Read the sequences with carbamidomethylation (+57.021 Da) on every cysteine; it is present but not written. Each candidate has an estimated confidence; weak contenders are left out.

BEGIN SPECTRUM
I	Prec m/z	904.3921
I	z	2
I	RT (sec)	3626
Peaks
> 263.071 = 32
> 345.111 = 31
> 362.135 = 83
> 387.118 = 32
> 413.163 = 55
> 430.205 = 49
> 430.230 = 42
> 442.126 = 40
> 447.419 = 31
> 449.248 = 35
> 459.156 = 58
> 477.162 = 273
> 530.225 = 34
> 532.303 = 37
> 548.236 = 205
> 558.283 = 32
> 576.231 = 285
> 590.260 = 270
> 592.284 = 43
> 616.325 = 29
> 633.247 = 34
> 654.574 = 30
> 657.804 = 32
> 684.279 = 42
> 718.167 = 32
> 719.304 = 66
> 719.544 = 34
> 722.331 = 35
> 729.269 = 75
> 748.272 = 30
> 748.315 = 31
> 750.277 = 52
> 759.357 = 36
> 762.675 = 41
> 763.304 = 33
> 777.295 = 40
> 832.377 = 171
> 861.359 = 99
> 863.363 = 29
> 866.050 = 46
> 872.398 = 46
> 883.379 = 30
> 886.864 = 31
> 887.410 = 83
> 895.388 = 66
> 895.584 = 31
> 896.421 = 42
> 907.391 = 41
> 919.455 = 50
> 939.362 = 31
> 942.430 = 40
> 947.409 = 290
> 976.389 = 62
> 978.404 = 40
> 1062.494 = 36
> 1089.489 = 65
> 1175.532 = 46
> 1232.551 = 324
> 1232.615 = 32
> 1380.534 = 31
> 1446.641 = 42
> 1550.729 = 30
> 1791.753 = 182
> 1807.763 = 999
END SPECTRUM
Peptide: M[+15.9949]DVDVGDIDIECPEGK (99%)
Mods: oxidation on M1
Molecular formula: C73H118N18O31S2
Matched intensity: 69%
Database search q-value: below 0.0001
Protein: AHNAK nucleoprotein (AHNAK, A0A3Q1NE82)
Position in protein: 1878-1893
Species: Bos taurus
Neutral mass: 1806.770 Da
Residues the ladder does not order: M1-D2, P13-K16
Peaks accounted for: 430.230 [y4]; 590.260 [y5]; 719.304 [y6]; 832.377 [y7]; 947.409 [y8]; 1175.532 [y10]; 1232.551 [y11]; 1446.641 [y13]; 263.071 [b2]; 362.135 [b3]; 477.162 [b4]; 576.231 [b5]; 633.247 [b6]; 748.272 [b7]; 861.359 [b8]; 976.389 [b9]; 1089.489 [b10]; 657.804 [y12-NH3^2]; 413.163 [b4-CH4SO]; 459.156 [b4-H2O]; 684.279 [b7-CH4SO]; 548.236 [a5]; 895.388 [prec-H2O^2]; 1807.763 [prec]

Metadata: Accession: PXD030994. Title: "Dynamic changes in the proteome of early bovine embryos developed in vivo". Source organism: Bos taurus. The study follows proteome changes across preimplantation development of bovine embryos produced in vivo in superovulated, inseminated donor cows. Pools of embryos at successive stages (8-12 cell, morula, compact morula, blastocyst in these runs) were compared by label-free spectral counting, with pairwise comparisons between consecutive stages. Sample conditions: strain: Holstein (donor dams); material: pooled embryos; setting: developed in vivo; time: blastocyst. Enzyme: trypsin. MS instrument: timsTOF Pro.